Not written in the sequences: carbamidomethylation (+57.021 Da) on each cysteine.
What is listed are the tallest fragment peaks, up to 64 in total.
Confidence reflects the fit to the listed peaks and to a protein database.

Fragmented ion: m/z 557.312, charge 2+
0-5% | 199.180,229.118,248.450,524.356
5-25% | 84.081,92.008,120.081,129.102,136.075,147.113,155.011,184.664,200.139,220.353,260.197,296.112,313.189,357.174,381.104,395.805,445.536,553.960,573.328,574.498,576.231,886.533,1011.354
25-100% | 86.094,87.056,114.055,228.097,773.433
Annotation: 147.113: y1 +K | 260.197: y2 +L | 773.433: y7 | 886.533: y8 +I | 114.055: b1 +(ac)-A | 228.097: b2 +N | 129.102: y1-H2O | 313.189: a3 | 229.118: ID internal | 84.081: imm(K-NH3) | 86.094: imm(L/I) | 87.056: imm(N)
Candidate peptides:
* (ac)-ANIDIDGILK [very strong, 99%]
Modifications: acetylation on the N-terminus
Formula: C49H84N12O17
Theoretical neutral mass: 1112.6077 Da
Intensity explained: 69%
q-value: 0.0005
Observed mass: 1112.609 Da
Residues the ladder does not order: D4-I8

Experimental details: The sample is from Musa AAB Group. Fruit pulp proteomes of two plantain banana cultivars were followed from bunch emergence to maturity to study starch and sugar synthesis and breakdown. Five plants per cultivar were sampled repeatedly, one fruit per plant, at successive weeks after bunch emergence (6 to 12 weeks analysed by proteomics), combined with metabolite quantification and flux modelling. The digestion used trypsin. Instrument = Q Exactive.